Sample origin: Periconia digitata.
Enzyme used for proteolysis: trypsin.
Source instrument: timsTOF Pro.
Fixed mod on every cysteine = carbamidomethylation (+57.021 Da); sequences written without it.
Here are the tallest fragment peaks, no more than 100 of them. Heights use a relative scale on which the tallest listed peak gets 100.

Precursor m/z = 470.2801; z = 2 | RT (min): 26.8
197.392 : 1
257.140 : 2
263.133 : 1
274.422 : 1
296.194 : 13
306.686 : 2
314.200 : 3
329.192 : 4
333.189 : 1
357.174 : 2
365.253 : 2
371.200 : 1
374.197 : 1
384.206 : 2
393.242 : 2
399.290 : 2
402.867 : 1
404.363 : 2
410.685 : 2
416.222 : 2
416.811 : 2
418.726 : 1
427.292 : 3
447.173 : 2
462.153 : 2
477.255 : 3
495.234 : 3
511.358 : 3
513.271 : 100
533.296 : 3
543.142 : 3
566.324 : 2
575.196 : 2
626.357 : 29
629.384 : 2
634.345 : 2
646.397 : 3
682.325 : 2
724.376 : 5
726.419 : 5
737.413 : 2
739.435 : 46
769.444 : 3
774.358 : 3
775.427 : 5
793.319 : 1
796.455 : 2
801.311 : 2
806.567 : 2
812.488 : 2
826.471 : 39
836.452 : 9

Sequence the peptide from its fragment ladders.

The precursor sits at m/z 470.2801 with charge 2+, so the neutral mass is 938.546 Da.

y series, C-terminal residue first, counted from water plus a proton (19.018):
y? 329.192: +310.174 = a gap (residues unknown)
y? 416.222: +87.030 = S
y? 513.271: +97.049 = P
y? 626.357: +113.086 = L/I
y? 739.435: +113.078 = L/I
y? 826.471: +87.036 = S
Taking the last y ion from MH+ leaves 113.08 = L/I

Here is the b series, read from the N-terminus and starting from a proton (1.007):
b? 314.200: +313.193 = a gap (residues unknown)
b? 427.292: +113.092 = L/I

What the steps support is LSLLPS[310.174 Da]; they leave the rest open. Read L as L or I.

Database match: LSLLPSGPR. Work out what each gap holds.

The gap of 310.174 is GPR, calculated 310.175.
Calculated mass 938.555 Da; observed 938.546 Da.

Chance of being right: 99%
Peak labels: 513.271 (y5), 739.435 (y7), 826.471 (y8), 626.357 (y6), 296.194 (b3-H2O), 329.192 (y3), 314.200 (b3), 427.292 (b4), 416.222 (y4), 399.290 (a4), 257.140 (y5²⁺)